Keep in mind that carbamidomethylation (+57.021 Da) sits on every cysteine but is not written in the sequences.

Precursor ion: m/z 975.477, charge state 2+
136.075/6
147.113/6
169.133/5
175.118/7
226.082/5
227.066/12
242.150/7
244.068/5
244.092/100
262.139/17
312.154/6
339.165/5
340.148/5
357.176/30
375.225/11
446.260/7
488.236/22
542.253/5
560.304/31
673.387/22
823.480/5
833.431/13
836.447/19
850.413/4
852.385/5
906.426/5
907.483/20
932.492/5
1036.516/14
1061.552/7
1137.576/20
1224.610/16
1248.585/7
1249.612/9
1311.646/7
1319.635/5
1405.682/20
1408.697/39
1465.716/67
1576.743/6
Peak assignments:
147.113 y(1)
262.139 y(2)
375.225 y(3)
446.260 y(4)
560.304 y(5)
673.387 y(6)
836.447 y(7)
907.483 y(8)
1137.576 y(10)
1224.610 y(11)
1311.646 y(12)
1408.697 y(13)
1465.716 y(14)
244.092 b(2)
357.176 b(3)
542.253 b(5)
1576.743 y(15)-NH3
226.082 b(2)-H2O
227.066 b(2)-NH3
339.165 b(3)-H2O
340.148 b(3)-NH3
242.150 int. QL
136.075 Y immonium
Rank 1: DQLQGPSSTEAYINALDK, probability 99%
Mods: none
Theoretical neutral mass: 1948.9378 Da
Matched intensity: 76%
Bond coverage: 15 of 17
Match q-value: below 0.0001
Precursor neutral mass: 1948.939 Da

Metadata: Sample: Mytilus edulis. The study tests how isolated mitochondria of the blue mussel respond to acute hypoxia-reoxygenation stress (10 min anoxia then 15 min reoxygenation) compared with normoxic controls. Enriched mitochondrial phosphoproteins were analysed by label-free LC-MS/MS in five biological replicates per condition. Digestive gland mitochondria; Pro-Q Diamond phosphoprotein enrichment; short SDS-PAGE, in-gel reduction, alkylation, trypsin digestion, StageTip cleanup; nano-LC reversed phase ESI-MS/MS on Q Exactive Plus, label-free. Experimental condition: material: digestive gland mitochondria; extract: phosphoprotein enrichment; treatment: hypoxia-reoxygenation (10 min anoxia, 15 min reoxygenation). Proteolytic enzyme: trypsin.